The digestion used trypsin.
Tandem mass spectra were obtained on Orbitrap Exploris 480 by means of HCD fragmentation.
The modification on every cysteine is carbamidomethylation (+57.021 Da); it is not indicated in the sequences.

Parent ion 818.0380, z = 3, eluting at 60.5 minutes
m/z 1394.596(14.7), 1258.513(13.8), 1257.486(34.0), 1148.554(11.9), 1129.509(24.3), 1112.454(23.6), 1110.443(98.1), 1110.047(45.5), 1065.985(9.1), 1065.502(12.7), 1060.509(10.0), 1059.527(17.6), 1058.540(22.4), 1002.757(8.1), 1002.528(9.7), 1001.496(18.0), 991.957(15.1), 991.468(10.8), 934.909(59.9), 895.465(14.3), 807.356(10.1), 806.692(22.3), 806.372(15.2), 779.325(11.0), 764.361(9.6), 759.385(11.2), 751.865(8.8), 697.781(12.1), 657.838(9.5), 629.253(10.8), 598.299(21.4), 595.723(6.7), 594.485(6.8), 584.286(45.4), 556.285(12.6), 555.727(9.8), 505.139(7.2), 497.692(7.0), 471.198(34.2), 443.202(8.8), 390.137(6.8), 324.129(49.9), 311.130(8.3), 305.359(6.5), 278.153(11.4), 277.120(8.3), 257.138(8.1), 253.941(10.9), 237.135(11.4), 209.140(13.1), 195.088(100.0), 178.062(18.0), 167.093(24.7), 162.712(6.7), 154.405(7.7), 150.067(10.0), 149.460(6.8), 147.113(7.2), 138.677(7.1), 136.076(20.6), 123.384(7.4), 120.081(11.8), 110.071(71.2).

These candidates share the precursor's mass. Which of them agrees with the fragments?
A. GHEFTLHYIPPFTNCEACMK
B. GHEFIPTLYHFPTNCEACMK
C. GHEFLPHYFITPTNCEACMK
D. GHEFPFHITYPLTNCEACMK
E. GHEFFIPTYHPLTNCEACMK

GHEFIPTLYHFPTNCEACMK, listed as B.

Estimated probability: 99%
Fragment assignments: imm H 110.071, imm F 120.081, imm Y 136.076, y(1) 147.113, a(2) 167.093, b(2) 195.088, internal-EF 277.120, y(2) 278.153, b(3) 324.129, a(4) 443.202, b(4) 471.198, y(9)++ 555.727, a(5) 556.285, b(5) 584.286, b(10)++ 598.299, y(10)++ 629.253, y(11)++ 697.781, internal-PTLYHF 759.385, b(7)-H2O 764.361, y(12)++ 779.325, b(8) 895.465, y(15)++ 934.909, y(16)++ 991.468, b(9) 1058.540, y(9) 1110.443, y(18)++ 1129.509, y(10) 1257.486